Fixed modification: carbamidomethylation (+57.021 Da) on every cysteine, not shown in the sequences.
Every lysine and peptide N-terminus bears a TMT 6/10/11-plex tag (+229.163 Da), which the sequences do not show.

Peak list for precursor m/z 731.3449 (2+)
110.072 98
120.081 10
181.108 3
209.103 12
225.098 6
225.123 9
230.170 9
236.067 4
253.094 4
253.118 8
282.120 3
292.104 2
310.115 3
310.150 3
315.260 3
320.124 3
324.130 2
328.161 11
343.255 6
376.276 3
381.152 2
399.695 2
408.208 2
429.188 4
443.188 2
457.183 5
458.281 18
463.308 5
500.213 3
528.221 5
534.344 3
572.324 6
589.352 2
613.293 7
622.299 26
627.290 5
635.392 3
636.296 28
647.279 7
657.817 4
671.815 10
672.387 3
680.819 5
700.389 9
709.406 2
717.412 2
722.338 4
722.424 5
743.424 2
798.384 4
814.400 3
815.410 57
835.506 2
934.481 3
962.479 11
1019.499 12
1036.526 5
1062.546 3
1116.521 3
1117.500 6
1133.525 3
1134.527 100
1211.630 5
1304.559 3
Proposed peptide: LDNQDFGDHAT (99%)
Calculated mass: 1460.6735 Da
Precursor mass error: +1.2 ppm
Bonds covered: 10 of 10
From protein: Alpha-2-antiplasmin (Serpinf2, Q61247)
Location: 52-62
Species: Mus musculus
Neutral mass: 1460.675 Da
Annotation: 110.072 imm. H; 120.081 imm. F; 181.108 internal-HA-CO; 209.103 internal-HA; 225.098 internal-DH-CO; 230.170 cleaved tag; 253.094 internal-DH; 310.115 internal-GDH; 310.150 y3-H2O; 315.260 a1; 320.124 internal-DFG; 324.130 internal-DHA; 328.161 y3; 343.255 b1; 381.152 internal-GDHA; 443.188 y4; 457.183 internal-FGDH; 458.281 b2; 500.213 y5; 572.324 b3; 627.290 b9-H2O 2+; 636.296 b9 2+; 647.279 y6; 671.815 b10 2+; 672.387 a4; 700.389 b4; 722.338 precursor-H2O 2+; 798.384 b5-NH3; 815.410 b5; 934.481 a6; 962.479 b6; 1019.499 b7; 1116.521 b8-H2O; 1117.500 b8-NH3; 1134.527 b8

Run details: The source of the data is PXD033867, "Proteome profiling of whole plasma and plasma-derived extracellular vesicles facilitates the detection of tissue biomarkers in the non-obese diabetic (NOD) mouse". Sample from Mus musculus. Sample details: strain: NOD; fraction: HiRIEF fraction 02. Proteins were digested with trypsin. Precursors were fragmented using HCD; instrument: Q Exactive HF.